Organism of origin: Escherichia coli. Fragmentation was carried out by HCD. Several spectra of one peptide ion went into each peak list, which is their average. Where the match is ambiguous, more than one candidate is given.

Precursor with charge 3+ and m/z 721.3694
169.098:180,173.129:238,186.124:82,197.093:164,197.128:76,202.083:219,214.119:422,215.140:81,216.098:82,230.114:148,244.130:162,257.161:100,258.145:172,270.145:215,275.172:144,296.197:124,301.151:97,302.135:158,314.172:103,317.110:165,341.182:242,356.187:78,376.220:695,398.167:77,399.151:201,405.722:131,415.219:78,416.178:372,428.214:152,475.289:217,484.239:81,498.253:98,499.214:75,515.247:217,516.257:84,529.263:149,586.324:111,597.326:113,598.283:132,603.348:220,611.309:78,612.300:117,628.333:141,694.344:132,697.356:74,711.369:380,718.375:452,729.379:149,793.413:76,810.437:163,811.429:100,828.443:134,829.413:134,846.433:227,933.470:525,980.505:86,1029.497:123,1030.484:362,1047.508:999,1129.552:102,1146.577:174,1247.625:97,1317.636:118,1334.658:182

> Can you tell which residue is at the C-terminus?
Lysine (K).

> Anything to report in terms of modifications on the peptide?
Negative.

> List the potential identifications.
{"VNSDVLTVSTVNSQDQVTQK": "99%"}

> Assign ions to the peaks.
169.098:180 [?],173.129:238 [?],186.124:82 [a2],197.093:164 [b2-NH3],197.128:76 [int(LT-H2O)],202.083:219 [int(NS)],214.119:422 [b2],215.140:81 [int(LT)],216.098:82 [int(SQ)],230.114:148 [int(TQ)],244.130:162 [?],257.161:100 [y2-H2O],258.145:172 [y2-NH3],270.145:215 [?],275.172:144 [y2],296.197:124 [?],301.151:97 [b3],302.135:158 [int(SDV)],314.172:103 [?],317.110:165 [int(NSD)],341.182:242 [?],356.187:78 [?],376.220:695 [y3],398.167:77 [b4-H2O],399.151:201 [b4-NH3],405.722:131 [?],415.219:78 [int(SDVL)],416.178:372 [b4],428.214:152 [?],475.289:217 [y4],484.239:81 [?],498.253:98 [?],499.214:75 [?],515.247:217 [b5],516.257:84 [b5 13C],529.263:149 [?],586.324:111 [y5-NH3],597.326:113 [?],598.283:132 [?],603.348:220 [y5],611.309:78 [b6-NH3],612.300:117 [?],628.333:141 [b6],694.344:132 [?],697.356:74 [?],711.369:380 [b7-H2O],718.375:452 [y6],729.379:149 [b7],793.413:76 [?],810.437:163 [b8-H2O],811.429:100 [b8-H2O 13C],828.443:134 [b8],829.413:134 [y7-NH3],846.433:227 [y7],933.470:525 [y8],980.505:86 [?],1029.497:123 [y9-H2O],1030.484:362 [y9-NH3],1047.508:999 [y9],1129.552:102 [y10-NH3],1146.577:174 [y10],1247.625:97 [y11],1317.636:118 [y12-NH3],1334.658:182 [y12]

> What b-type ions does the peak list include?
b2, b3, b4, b5, b6, b7 and b8.

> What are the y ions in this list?
y2, y3, y4, y5, y6, y7, y8, y9, y10, y11 and y12.

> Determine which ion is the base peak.
The peak at m/z 1047.508 is y9: the last 9 residues (NSQDQVTQK), charge 1+.